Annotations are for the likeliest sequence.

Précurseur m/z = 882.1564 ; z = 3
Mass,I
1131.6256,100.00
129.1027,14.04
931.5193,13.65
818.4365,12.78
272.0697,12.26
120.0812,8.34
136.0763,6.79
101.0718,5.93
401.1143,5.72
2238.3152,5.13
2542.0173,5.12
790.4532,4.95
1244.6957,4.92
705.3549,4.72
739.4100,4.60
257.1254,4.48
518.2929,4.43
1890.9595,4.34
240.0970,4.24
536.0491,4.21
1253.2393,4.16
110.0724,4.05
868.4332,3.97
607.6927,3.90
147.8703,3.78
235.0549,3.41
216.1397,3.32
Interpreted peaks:
| m/z | ion |
|---|---|
| 790.4532 | y7 |
| 1131.6256 | y10 +PPF |
| 1244.6957 | y11 +I |
| 705.3549 | b6 |
| 818.4365 | b7 +L |
| 931.5193 | b8 +I |
| 129.1027 | y1-H2O |
| 257.1254 | internal-QQ |
| 518.2929 | internal-YLIQ |
| 101.0718 | imm(Q) |
| 120.0812 | imm(F) |
| 136.0763 | imm(Y) |
Proposed peptide: KDQVAYLIQQNVIPPFCNLLTVK, highly likely
Modifications: none
Intensity explained: 72%
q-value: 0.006
Source protein: Importin subunit alpha-3 (KPNA4, O00629)
Species: Homo sapiens

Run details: Sample: Homo sapiens. Experimental condition: strain: MCF7; material: whole cell lysate; extract: affinity pull-down on immobilised UNC0965 (biotinylated UNC0638). The proteins underwent trypsin digestion. Acquisition was done on Q Exactive. Fragment m/z values are singly charged equivalents where a charge could be assigned, and as recorded otherwise.